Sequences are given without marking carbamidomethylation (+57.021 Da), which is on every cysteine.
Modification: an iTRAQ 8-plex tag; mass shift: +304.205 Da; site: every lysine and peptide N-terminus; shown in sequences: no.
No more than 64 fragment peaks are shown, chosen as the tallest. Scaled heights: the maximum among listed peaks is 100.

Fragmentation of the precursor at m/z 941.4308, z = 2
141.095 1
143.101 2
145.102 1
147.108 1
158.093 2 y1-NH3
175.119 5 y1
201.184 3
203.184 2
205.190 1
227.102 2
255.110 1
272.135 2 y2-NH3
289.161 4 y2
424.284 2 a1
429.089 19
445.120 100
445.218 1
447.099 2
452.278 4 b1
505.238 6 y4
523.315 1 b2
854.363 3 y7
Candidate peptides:
1. FAFQDDSFDSENR | 0.99
PTMs: only the fixed ones
Formula: C75[13C]7H116N21[15N]O29
Calculated monoisotopic mass: 1880.8484 Da
Share of listed intensity explained: 17%
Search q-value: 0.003
Precursor neutral mass: 1880.847 Da
Residues the ladder does not order: F3-D6, S7-D9, S10-E11

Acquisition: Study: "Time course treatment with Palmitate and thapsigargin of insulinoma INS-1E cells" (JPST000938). The sample originates from Rattus rattus. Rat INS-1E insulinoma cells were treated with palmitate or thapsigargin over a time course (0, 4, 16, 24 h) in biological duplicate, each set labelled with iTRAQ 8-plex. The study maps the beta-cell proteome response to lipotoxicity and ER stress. Experimental condition: material: INS-1E insulinoma cells; strain: INS-1E. The digesting enzyme was trypsin. Acquisition details: instrument LTQ Orbitrap Velos, fragmentation HCD.